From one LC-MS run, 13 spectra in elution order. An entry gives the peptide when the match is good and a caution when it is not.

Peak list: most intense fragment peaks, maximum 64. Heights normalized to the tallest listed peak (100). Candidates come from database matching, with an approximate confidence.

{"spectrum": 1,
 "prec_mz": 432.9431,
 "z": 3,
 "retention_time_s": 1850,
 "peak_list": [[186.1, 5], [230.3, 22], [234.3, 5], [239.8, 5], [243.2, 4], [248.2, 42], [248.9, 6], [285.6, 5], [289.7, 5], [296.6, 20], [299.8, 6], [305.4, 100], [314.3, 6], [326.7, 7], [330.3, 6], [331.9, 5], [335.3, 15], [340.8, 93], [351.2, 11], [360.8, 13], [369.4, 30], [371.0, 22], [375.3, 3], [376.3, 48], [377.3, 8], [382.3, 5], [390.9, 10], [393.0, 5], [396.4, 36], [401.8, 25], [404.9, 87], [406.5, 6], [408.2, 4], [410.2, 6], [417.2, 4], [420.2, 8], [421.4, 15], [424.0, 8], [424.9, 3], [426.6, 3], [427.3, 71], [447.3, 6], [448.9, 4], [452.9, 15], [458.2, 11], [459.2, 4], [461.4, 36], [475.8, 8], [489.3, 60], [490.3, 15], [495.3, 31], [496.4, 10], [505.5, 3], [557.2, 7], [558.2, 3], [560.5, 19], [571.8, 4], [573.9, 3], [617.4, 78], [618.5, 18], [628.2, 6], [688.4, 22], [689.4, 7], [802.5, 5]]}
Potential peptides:
1. [TMT6plex]-KHNAGALK[TMT6plex]: 0.65
2. K[TMT6plex]HNAGALK[TMT6plex]: 0.20
Same sequence; the site is what is uncertain.
Protein: Multisubstrate pseudouridine synthase 7 (PAPYR_1242, A0ABQ8USG0)
Taxon: Paratrimastix pyriformis
What each peak is, taking the likeliest candidate: 248.2 is b2^2 | 305.4 is b3^2 | 330.3 is a1 | 340.8 is b4^2 | 369.4 is b5^2 | 376.3 is y1 | 377.3 is y1 13C | 401.8 is y6^2 | 404.9 is b6^2 | 427.3 is precursor-H2O^3 | 461.4 is b7^2 | 489.3 is y2 | 490.3 is y2 13C | 495.3 is b2 | 496.4 is b2 13C | 560.5 is y3 | 617.4 is y4 | 618.5 is y4 13C | 688.4 is y5 | 689.4 is y5 13C | 802.5 is y6

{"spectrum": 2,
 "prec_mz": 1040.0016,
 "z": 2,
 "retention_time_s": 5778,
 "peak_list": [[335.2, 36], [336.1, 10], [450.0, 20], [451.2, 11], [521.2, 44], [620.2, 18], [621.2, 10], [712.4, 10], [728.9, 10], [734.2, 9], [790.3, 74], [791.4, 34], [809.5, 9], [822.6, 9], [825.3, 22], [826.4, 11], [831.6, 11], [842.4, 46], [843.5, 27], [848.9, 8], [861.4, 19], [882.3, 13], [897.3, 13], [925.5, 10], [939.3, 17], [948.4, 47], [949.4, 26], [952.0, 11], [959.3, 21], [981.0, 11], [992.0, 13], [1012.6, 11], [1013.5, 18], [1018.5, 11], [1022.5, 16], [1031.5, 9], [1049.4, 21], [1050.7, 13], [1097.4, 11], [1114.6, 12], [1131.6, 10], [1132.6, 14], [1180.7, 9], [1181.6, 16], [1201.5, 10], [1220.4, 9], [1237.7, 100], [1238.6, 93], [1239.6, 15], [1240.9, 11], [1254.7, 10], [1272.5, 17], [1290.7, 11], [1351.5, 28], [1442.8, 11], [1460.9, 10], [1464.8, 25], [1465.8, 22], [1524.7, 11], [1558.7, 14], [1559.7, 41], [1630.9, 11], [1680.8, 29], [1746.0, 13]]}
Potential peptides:
1. NATLSQNIGMTSAGLVADC[Carbamidomethyl]R: 0.99
Formula: C83H143N27O31S2
Mass error: +0.1 ppm
Backbone bonds with an ion: 10 of 19
Protein: Proteasome subunit alpha type-3 (PAPYR_10612, A0ABQ8U9T7)
Taxon: Paratrimastix pyriformis
What each peak is: 335.2 is y2 | 450.0 is y3 | 521.2 is y4 | 620.2 is y5 | 712.4 is b7-NH3 | 790.3 is y7 | 791.4 is y7 13C | 842.4 is b8 | 843.5 is b8 13C | 861.4 is y8 | 948.4 is y9 | 949.4 is y9 13C | 1013.5 is b10-NH3 | 1049.4 is y10 | 1114.6 is b11-NH3 | 1131.6 is b11 | 1201.5 is b12-NH3 | 1237.7 is y12 | 1238.6 is y12 13C | 1272.5 is b13-NH3 | 1464.8 is y14 | 1465.8 is y14 13C | 1558.7 is b16

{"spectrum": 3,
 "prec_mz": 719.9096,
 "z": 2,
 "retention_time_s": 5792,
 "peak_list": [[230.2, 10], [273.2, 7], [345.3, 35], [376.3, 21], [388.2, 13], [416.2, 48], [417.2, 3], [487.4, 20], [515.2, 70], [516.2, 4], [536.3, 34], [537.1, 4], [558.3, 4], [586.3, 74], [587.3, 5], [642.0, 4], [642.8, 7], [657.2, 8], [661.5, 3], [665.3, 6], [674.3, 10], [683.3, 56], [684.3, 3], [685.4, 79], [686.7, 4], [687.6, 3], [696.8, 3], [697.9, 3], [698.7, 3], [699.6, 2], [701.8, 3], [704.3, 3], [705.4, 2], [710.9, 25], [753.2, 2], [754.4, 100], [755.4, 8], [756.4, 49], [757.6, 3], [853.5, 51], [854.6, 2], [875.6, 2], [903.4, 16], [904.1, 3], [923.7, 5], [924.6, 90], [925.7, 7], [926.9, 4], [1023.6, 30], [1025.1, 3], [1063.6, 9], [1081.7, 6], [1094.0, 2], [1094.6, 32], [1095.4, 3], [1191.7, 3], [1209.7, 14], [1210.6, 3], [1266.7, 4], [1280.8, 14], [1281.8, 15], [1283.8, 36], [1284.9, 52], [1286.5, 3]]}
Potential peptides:
1. [TMT6plex]-N[Deamidated]AVAVAFC[Carbamidomethyl]K[TMT6plex]: 0.99
Formula: C59[13C]8H109N13[15N]2O17S
Mass error: -0.6 ppm
Backbone bonds with an ion: 8 of 8
Protein: 40S ribosomal protein S16-1 (PAPYR_5594, A0ABQ8UHB8)
Taxon: Paratrimastix pyriformis
What each peak is: 345.3 is b1 | 376.3 is y1 | 388.2 is a2 | 416.2 is b2 | 417.2 is b2 13C | 487.4 is a3 | 515.2 is b3 | 516.2 is b3 13C | 536.3 is y2 | 537.1 is y2 13C | 558.3 is a4 | 586.3 is b4 | 587.3 is b4 13C | 665.3 is y3-H2O | 683.3 is y3 | 684.3 is y3 13C | 685.4 is b5 | 710.9 is precursor-H2O^2 | 754.4 is y4 | 755.4 is y4 13C | 756.4 is b6 | 757.6 is b6 13C | 853.5 is y5 | 854.6 is y5 13C | 875.6 is a7 | 903.4 is b7 | 924.6 is y6 | 925.7 is y6 13C | 1023.6 is y7 | 1063.6 is b8 | 1094.6 is y8 | 1095.4 is y8 13C

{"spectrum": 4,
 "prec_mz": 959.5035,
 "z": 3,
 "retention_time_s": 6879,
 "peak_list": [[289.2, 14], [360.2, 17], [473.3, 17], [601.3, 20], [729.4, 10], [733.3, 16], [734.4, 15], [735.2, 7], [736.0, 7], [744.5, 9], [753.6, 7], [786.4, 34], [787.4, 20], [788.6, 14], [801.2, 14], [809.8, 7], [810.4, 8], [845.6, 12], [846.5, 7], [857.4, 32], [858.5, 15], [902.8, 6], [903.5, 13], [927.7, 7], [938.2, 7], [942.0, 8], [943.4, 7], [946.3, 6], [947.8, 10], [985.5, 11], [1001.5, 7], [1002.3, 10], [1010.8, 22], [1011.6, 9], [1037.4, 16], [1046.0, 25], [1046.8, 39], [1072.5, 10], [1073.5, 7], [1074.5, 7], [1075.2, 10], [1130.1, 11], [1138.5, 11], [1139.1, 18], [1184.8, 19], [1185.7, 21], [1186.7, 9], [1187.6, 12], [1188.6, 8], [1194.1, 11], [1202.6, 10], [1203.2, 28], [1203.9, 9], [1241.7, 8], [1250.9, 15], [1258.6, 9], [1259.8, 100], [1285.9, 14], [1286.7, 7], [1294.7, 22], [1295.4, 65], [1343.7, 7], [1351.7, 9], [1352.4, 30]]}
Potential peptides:
1. K[TMT6plex]EEATPVSLSSFLADSQAGQQLANR: 0.95
Formula: C120[13C]4H203N34[15N]O43
Mass error: +0.3 ppm
Backbone bonds with an ion: 14 of 24
Protein: Hyaluronan/mRNA-binding protein domain-containing protein (PAPYR_10430, A0ABQ8U5Z8)
Taxon: Paratrimastix pyriformis
What each peak is: 289.2 is y2 | 360.2 is y3 | 473.3 is y4 | 601.3 is y5 | 729.4 is y6 | 744.5 is b12-H2O^2 | 753.6 is b12^2 | 786.4 is y7 | 787.4 is y7 13C | 801.2 is b13-H2O^2 | 810.4 is b13^2 | 845.6 is b14^2 | 857.4 is y8 | 858.5 is y8 13C | 985.5 is y9 | 1001.5 is b17-H2O^2 | 1010.8 is b17^2 | 1046.0 is b18^2 | 1072.5 is y10 | 1073.5 is y10 13C | 1138.5 is b20^2 | 1184.8 is b9 | 1187.6 is y11 | 1188.6 is y11 13C | 1202.6 is b21^2 | 1258.6 is y12 | 1294.7 is b23^2 | 1351.7 is b24^2

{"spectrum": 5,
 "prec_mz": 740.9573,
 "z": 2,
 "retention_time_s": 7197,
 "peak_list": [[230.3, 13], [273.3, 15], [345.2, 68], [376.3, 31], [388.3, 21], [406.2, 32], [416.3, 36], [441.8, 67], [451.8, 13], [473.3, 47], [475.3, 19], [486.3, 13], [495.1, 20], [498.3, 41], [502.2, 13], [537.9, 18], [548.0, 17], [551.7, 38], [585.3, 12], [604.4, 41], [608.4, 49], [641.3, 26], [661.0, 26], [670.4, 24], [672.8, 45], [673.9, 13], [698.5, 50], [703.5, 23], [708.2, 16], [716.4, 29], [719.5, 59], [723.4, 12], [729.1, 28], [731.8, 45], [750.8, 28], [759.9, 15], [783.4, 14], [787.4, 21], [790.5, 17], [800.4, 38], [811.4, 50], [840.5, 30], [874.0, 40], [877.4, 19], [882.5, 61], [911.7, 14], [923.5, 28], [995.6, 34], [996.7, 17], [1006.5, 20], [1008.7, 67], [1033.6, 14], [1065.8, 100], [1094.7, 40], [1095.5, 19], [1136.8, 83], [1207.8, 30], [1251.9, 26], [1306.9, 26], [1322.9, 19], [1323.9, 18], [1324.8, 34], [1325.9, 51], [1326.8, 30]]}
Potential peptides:
1. [TMT6plex]-N[Deamidated]AGPAGLAIVIVR: 0.99
Formula: C64[13C]4H118N17[15N]O18
Mass error: +1.6 ppm
Backbone bonds with an ion: 12 of 12
Protein: Phosphoserine aminotransferase (PAPYR_1542, A0ABQ8URU9)
Taxon: Paratrimastix pyriformis
What each peak is: 345.2 is b1 | 388.3 is a2 | 416.3 is b2 | 473.3 is b3 | 486.3 is y4 | 641.3 is b5 | 670.4 is y6 | 698.5 is b6 | 731.8 is precursor-H2O^2 | 783.4 is y7 or a7 | 811.4 is b7 | 840.5 is y8 | 882.5 is b8 | 911.7 is y9 | 995.6 is b9 | 996.7 is b9 13C | 1008.7 is y10 | 1065.8 is y11 | 1094.7 is b10 | 1095.5 is b10 13C | 1136.8 is y12 | 1207.8 is b11 | 1306.9 is b12

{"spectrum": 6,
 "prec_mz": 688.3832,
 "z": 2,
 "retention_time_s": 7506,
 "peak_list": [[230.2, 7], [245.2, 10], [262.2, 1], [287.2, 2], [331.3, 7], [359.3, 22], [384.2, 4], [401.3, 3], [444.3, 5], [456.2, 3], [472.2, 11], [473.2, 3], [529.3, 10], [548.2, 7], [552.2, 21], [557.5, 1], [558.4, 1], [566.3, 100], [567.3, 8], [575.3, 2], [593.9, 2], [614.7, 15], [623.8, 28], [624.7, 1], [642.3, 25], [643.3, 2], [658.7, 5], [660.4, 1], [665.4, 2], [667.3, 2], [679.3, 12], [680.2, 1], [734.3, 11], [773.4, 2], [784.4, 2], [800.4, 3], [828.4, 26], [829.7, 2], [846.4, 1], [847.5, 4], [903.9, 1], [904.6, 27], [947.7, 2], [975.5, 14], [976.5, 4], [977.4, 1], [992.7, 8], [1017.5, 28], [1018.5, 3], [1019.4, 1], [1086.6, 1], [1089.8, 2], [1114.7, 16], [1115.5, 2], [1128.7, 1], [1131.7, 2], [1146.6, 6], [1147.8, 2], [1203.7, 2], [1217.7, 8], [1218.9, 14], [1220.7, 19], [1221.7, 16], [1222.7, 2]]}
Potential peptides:
1. [TMT6plex]-EIGLWFRPE: 0.99
Formula: C63[13C]4H99N14[15N]O16
Mass error: +1.4 ppm
Backbone bonds with an ion: 8 of 8
Protein: Nucleoside diphosphate kinase (PAPYR_7437, A0ABQ8UFF2)
Taxon: Paratrimastix pyriformis
What each peak is: 245.2 is y2 | 331.3 is a1 | 359.3 is b1 | 384.2 is y3-NH3 | 401.3 is y3 | 444.3 is a2 | 472.2 is b2 | 473.2 is b2 13C | 529.3 is b3 | 548.2 is y4 | 566.3 is b7^2 | 614.7 is b8^2 | 642.3 is b4 | 643.3 is b4 13C | 679.3 is precursor-H2O^2 | 734.3 is y5 | 800.4 is a5 | 828.4 is b5 | 847.5 is y6 | 904.6 is y7 | 975.5 is b6 | 976.5 is b6 13C | 1017.5 is y8 | 1018.5 is y8 13C | 1114.7 is b7-NH3 | 1115.5 is b7-NH3 13C | 1131.7 is b7

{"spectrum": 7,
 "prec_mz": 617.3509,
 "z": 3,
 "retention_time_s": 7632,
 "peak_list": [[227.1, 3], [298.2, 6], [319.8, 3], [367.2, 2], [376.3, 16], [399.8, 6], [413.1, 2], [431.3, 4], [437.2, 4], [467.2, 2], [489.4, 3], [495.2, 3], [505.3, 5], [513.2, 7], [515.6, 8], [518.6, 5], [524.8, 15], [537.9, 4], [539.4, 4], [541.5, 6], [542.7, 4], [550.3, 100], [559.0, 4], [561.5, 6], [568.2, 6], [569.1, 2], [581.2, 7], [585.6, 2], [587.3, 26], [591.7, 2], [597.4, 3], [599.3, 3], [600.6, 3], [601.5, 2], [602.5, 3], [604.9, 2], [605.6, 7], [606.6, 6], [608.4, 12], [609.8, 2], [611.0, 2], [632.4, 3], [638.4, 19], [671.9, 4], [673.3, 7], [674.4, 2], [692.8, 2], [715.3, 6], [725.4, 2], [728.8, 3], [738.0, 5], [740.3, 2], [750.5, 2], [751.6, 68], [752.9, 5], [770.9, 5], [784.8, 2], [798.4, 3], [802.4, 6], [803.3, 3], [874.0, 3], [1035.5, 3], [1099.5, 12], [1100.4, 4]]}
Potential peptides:
1. [TMT6plex]-VPIVIPQ[Deamidated]ASQPWER: 0.95
Formula: C83[13C]4H137N20[15N]O23
Mass error: +0.4 ppm
Backbone bonds with an ion: 7 of 13
Protein: Narbonolide/10-deoxymethynolide synthase PikA1 (PAPYR_8948, A0ABQ8U9J5)
Taxon: Paratrimastix pyriformis
What each peak is: 376.3 is b5^2 | 437.2 is y7^2 | 489.4 is b7^2 | 524.8 is b8^2 | 539.4 is b3 | 550.3 is y9^2 | 587.3 is y4 | 632.4 is b10^2 | 638.4 is b4 | 715.3 is y5 | 751.6 is b5 | 802.4 is y6 | 803.3 is y6 13C | 1099.5 is y9 | 1100.4 is y9 13C

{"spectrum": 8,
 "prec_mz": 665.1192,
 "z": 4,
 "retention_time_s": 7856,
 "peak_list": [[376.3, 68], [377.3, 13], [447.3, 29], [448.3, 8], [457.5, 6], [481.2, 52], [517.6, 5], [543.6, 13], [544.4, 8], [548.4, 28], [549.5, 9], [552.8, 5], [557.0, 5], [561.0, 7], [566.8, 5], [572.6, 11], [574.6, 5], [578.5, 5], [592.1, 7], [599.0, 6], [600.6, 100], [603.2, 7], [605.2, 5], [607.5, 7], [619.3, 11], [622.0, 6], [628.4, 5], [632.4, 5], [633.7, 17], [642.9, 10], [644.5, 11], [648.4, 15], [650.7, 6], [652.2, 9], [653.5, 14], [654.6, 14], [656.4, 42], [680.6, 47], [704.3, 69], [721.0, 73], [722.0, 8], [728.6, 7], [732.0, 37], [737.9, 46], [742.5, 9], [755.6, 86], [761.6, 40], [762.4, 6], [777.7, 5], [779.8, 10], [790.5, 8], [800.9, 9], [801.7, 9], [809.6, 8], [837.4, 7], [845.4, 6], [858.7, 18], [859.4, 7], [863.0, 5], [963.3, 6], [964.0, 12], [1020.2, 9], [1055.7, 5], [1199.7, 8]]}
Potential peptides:
1. [TMT6plex]-LHDFPGW[Trp->Kynurenin]LPNM[Oxidation]ASPLLATAK[TMT6plex]: 0.85
Formula: C117[13C]8H195N27[15N]2O32S
Mass error: +0.9 ppm
Backbone bonds with an ion: 9 of 19
Protein: Aminoacyl-histidine dipeptidase (PAPYR_4967, A0ABQ8UIW2)
Taxon: Paratrimastix pyriformis
What each peak is: 376.3 is y1 | 377.3 is y1 13C | 447.3 is y2 | 448.3 is y2 13C | 548.4 is y3 | 549.5 is y3 13C | 600.6 is b8^2 | 619.3 is y4 | 742.5 is b4 | 779.8 is b11^2 | 858.7 is b13^2 | 964.0 is b15^2 | 1020.2 is b16^2 | 1055.7 is b17^2 | 1199.7 is b8

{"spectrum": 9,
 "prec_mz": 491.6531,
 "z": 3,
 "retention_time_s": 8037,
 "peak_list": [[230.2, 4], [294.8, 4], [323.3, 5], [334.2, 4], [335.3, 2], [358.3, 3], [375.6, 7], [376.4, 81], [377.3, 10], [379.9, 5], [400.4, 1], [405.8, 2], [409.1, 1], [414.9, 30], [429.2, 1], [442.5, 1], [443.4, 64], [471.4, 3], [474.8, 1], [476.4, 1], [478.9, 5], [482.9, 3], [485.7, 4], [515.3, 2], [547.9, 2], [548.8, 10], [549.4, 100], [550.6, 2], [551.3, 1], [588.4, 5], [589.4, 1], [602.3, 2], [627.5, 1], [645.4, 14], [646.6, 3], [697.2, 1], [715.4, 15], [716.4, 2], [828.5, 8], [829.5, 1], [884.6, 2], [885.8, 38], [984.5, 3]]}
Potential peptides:
1. GVAFVAAVLGVLK[TMT6plex]: 0.99
Formula: C68[13C]4H122N15[15N]O16
Mass error: +3.1 ppm
Backbone bonds with an ion: 5 of 12
Protein: Linear gramicidin synthase subunit C (PAPYR_1943, A0ABQ8UQE5)
Taxon: Paratrimastix pyriformis
What each peak is: 294.8 is y3^2 | 323.3 is y4^2 | 376.4 is y1 | 377.3 is y1 13C | 379.9 is y5^2 | 414.9 is b9^2 | 443.4 is b10^2 | 471.4 is y2-H2O | 485.7 is precursor-H2O^3 | 549.4 is b12^2 | 588.4 is y3 | 589.4 is y3 13C | 645.4 is y4 | 646.6 is y4 13C | 715.4 is b8 | 716.4 is b8 13C | 828.5 is b9 | 829.5 is b9 13C | 885.8 is b10 | 984.5 is b11

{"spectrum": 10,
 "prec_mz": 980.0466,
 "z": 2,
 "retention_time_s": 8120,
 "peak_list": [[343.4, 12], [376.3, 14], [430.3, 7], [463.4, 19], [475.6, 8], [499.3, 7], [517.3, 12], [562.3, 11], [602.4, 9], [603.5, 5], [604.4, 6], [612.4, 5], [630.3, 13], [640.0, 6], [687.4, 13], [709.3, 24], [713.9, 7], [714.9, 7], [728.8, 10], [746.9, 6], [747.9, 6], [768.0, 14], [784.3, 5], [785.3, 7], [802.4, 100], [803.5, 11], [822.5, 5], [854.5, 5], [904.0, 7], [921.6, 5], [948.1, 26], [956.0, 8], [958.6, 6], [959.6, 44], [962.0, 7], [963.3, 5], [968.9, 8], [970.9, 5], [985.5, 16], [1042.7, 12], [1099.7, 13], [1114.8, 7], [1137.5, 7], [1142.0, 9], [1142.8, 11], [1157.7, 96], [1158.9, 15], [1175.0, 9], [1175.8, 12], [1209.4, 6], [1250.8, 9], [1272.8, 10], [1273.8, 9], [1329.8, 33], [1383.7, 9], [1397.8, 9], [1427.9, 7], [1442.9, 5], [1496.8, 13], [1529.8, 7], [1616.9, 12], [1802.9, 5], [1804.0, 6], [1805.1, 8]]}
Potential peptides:
1. [TMT6plex]-LSSIGN[Deamidated]GDYLFVSK[TMT6plex]: 0.99
Formula: C84[13C]8H145N17[15N]2O27
Mass error: +1.0 ppm
Backbone bonds with an ion: 12 of 13
Protein: Uncharacterized protein (PAPYR_5712, A0ABQ8UGY1)
Taxon: Paratrimastix pyriformis
What each peak is: 343.4 is b1 | 376.3 is y1 | 430.3 is b2 | 463.4 is y2 | 499.3 is b3-H2O | 517.3 is b3 | 562.3 is y3 | 602.4 is a4 | 612.4 is b4-H2O | 630.3 is b4 | 687.4 is b5 | 709.3 is y4 | 784.3 is b6-H2O | 785.3 is b6-NH3 | 802.4 is b6 | 803.5 is b6 13C | 822.5 is y5 | 985.5 is y6 | 1137.5 is b9 | 1157.7 is y8 | 1158.9 is y8 13C | 1250.8 is b10 | 1272.8 is y9 | 1273.8 is y9 13C | 1329.8 is y10 | 1397.8 is b11 | 1442.9 is y11 | 1496.8 is b12 | 1529.8 is y12 | 1616.9 is y13

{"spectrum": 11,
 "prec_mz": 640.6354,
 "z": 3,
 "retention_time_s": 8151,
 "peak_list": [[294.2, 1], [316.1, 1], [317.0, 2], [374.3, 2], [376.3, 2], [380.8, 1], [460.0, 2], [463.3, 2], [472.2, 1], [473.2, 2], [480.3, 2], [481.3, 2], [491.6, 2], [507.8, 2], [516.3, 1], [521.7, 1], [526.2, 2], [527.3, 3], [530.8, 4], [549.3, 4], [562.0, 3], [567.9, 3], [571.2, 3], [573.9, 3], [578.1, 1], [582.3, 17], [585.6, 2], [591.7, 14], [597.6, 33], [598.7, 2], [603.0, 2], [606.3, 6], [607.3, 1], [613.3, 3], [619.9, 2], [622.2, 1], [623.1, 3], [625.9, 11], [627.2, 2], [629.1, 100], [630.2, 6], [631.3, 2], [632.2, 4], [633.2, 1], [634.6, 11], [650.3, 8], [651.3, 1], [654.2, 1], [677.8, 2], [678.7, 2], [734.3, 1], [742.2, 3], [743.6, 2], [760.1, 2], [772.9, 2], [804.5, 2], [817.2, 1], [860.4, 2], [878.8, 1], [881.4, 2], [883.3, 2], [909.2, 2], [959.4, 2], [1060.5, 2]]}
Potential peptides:
1. [TMT6plex]-ATFTPLTAQDFSGPAE with a calcium ion in place of two protons (+37.947 Da) (unlocalised): 0.40
What each peak is: 549.3 is b3 | 632.2 is b4-H2O | 633.2 is b4-H2O 13C | 634.6 is precursor-H2O^3 | 650.3 is b4 | 651.3 is b4 13C | 742.2 is y7-H2O | 860.4 is b6 | 959.4 is y9 | 1060.5 is y10

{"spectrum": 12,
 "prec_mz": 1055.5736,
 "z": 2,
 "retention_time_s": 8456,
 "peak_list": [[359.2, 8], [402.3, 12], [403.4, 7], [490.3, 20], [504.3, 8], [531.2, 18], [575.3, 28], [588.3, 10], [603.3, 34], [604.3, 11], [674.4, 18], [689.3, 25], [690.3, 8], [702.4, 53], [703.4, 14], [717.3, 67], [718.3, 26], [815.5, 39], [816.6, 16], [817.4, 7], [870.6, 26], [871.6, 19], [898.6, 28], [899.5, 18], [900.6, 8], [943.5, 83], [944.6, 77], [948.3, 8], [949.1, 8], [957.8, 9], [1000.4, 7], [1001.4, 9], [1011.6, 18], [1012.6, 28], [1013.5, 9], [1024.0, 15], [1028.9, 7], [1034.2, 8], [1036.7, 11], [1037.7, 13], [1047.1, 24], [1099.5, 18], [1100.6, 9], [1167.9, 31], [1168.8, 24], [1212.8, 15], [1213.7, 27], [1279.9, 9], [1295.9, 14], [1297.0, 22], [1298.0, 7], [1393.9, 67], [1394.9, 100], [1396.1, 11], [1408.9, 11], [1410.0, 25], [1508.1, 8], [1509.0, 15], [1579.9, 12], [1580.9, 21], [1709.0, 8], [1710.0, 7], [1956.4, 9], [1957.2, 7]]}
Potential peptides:
1. [TMT6plex]-TAEGQ[Deamidated]PWVLPVVAEVER: 0.99
Formula: C93[13C]4H153N22[15N]O29
Mass error: +0.8 ppm
Backbone bonds with an ion: 9 of 16
Protein: Aspartate aminotransferase (PAPYR_930, A0ABQ8UXL7)
Taxon: Paratrimastix pyriformis
What each peak is: 402.3 is b2 | 531.2 is b3 | 588.3 is b4 | 603.3 is y5 | 604.3 is y5 13C | 689.3 is a5 | 702.4 is y6 | 703.4 is y6 13C | 717.3 is b5 | 718.3 is b5 13C | 898.6 is y8 | 899.5 is y8 13C | 1000.4 is b7 | 1011.6 is y9 | 1099.5 is b8 | 1100.6 is b8 13C | 1212.8 is b9 | 1393.9 is y12 | 1408.9 is b11 | 1579.9 is y14 | 1709.0 is y15 | 1710.0 is y15 13C

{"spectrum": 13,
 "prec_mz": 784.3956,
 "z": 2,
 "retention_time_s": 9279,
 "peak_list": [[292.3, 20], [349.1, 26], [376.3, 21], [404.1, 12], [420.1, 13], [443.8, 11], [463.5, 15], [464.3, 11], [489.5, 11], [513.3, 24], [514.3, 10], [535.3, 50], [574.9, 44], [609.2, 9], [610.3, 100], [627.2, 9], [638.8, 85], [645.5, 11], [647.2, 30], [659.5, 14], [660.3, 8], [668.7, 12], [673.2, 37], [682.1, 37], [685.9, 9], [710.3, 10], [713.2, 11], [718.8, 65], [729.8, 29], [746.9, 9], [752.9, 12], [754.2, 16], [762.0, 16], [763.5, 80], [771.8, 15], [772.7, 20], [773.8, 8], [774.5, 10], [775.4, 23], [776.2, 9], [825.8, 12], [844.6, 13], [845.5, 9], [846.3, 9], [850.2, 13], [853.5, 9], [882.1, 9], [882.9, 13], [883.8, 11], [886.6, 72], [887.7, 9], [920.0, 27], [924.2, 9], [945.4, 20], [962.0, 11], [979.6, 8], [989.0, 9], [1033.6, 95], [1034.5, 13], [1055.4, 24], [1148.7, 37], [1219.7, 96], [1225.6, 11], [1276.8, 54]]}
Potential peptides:
1. [TMT6plex]-LGINC[Carbamidomethyl]VFDAGC[Carbamidomethyl]L: 0.99
Formula: C65[13C]4H111N16[15N]O20S2
Mass error: +1.9 ppm
Backbone bonds with an ion: 7 of 11
Protein: Nucleolar protein 58 (PAPYR_4660, A0ABQ8URK7)
Taxon: Paratrimastix pyriformis
What each peak is: 292.3 is y2 | 349.1 is y3 | 420.1 is y4 | 513.3 is b3 | 514.3 is b3 13C | 535.3 is y5 | 610.3 is b4-NH3 | 682.1 is y6 | 775.4 is precursor-H2O^2 | 886.6 is b6 | 887.7 is b6 13C | 1033.6 is b7 | 1034.5 is b7 13C | 1055.4 is y9 | 1148.7 is b8 | 1219.7 is b9 | 1225.6 is y11 | 1276.8 is b10

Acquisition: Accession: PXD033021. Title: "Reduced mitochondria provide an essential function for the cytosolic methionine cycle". The sample was prepared from Paratrimastix pyriformis. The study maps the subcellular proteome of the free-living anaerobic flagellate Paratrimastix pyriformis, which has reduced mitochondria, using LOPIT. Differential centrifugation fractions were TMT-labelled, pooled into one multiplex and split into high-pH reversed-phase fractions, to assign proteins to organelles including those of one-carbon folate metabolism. The sample: material: cells; tmt channels: differential centrifugation subcellular fractions (LOPIT). Proteins were subjected to digestion with trypsin. Acquisition details: instrument Orbitrap Fusion, fragmentation CID. Fragment tolerance: 0.5 m/z.